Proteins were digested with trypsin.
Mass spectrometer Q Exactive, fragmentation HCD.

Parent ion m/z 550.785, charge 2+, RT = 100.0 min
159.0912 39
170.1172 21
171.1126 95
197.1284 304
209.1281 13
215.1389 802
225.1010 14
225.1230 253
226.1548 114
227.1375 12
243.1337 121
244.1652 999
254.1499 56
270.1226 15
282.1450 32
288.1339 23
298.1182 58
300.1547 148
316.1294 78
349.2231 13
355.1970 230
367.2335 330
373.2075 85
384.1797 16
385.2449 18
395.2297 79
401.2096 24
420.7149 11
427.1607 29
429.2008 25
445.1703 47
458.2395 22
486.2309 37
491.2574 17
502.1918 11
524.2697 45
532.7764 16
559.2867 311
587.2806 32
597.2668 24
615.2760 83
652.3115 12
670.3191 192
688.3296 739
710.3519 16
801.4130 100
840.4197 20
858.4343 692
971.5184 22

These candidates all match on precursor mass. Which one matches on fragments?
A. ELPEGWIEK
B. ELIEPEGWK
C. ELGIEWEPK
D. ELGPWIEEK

Candidate C. Counting the matched b and y ions gives 3 for A, 3 for B, 10 for C and 6 for D.

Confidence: 0.99
Fragment annotation:
y2+	244.1652
a2+	215.1389
y5+	688.3296
y7+	858.4343
y4+	559.2867
b2-H2O+	225.1230
y3-H2O+	355.1970
y5-H2O+	670.3191
b3+	300.1547
b2+	243.1337
y2-H2O+	226.1548
y6+	801.4130
internal LG	171.1126
y3+	373.2075
b4-H2O+	395.2297
internal EW	316.1294
internal EW-H2O	298.1182
internal EWE	445.1703
b5-H2O+	524.2697
immonium W	159.0912
internal GIEW	486.2309
b3-H2O+	282.1450
internal EWE-H2O	427.1607
y6++	401.2096
internal EW-CO	288.1339
y8+	971.5184
y7-H2O+	840.4197
b6-H2O+	710.3519
y2-NH3+	227.1375
y7-H2O++	420.7149